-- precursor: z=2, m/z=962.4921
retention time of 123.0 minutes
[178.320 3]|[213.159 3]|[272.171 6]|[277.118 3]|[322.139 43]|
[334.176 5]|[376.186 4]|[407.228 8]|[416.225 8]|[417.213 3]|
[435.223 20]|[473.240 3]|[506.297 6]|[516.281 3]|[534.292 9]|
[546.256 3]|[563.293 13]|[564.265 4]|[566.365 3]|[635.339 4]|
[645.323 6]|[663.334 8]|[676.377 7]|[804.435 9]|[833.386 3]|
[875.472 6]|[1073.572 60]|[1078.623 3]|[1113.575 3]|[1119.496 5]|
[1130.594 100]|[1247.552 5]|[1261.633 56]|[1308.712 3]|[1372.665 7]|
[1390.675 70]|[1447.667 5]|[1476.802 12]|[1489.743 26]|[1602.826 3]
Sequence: TGYLVEMGPTAQIFGSPR
ID confidence: very likely
Modified residues: none | Elemental formula: C86H134N22O26S | Share of listed intensity explained: 91% | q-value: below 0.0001 | Order not fixed by the main ion series: T1-Y3, P9-T10, G15-S16, P17-R18
Fragment assignments:
- 213.159: internal LV
- 272.171: y2
- 322.139: b3
- 334.176: internal GYL
- 407.228: a4
- 416.225: y4
- 417.213: b4-18
- 435.223: b4
- 473.240: internal LVEM
- 506.297: a5
- 516.281: b5-18
- 534.292: b5
- 563.293: y5
- 635.339: a6
- 645.323: b6-18
- 663.334: b6
- 676.377: y6
- 804.435: y7
- 833.386: b8-18
- 875.472: y8
- 1073.572: y10
- 1113.575: y11-17
- 1130.594: y11
- 1261.633: y12
- 1372.665: y13-18
- 1390.675: y13
- 1489.743: y14
- 1602.826: y15

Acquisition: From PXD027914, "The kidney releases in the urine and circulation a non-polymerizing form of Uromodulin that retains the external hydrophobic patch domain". Experimental condition: organism: Homo sapiens; method: Orbitrap Fusion Lumos, trypsin digest, EThcD. Enzyme: trypsin. The fragmentation method was HCD.